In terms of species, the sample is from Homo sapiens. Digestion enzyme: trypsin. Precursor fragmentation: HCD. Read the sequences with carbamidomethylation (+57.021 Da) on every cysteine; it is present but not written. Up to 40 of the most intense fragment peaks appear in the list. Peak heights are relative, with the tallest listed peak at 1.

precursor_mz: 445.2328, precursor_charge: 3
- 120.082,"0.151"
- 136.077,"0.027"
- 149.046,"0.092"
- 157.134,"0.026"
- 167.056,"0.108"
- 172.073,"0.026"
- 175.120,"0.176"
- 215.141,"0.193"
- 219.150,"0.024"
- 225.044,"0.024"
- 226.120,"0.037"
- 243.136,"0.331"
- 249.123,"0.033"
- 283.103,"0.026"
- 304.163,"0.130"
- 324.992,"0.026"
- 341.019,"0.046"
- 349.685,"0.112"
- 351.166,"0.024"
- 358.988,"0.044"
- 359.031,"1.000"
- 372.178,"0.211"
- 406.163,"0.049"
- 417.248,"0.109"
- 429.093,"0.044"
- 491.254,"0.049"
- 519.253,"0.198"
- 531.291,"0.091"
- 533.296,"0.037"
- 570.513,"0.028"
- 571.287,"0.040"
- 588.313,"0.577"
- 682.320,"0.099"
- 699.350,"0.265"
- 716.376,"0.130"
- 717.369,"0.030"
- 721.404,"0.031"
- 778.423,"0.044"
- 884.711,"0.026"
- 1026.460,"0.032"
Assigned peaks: y5 (588.313); b2 (243.136); y6-NH3 (699.350); b3 (372.178); b4 (519.253); a2 (215.141); y1 (175.120); immonium F (120.082); y6 (716.376); y2 (304.163); y6-H2O++ (349.685); y3 (417.248); y4 (531.291); a4 (491.254); internal EEF (406.163); y5-NH3 (571.287); internal GN (172.073)
Peptide matches:
- LEEFVQGNLER (confidence 99%)
Formula: C58H92N16O20
Calculated monoisotopic mass: 1332.6674 Da
Error: +6.9 ppm
Matched intensity: 60%
Bond coverage: 9 of 10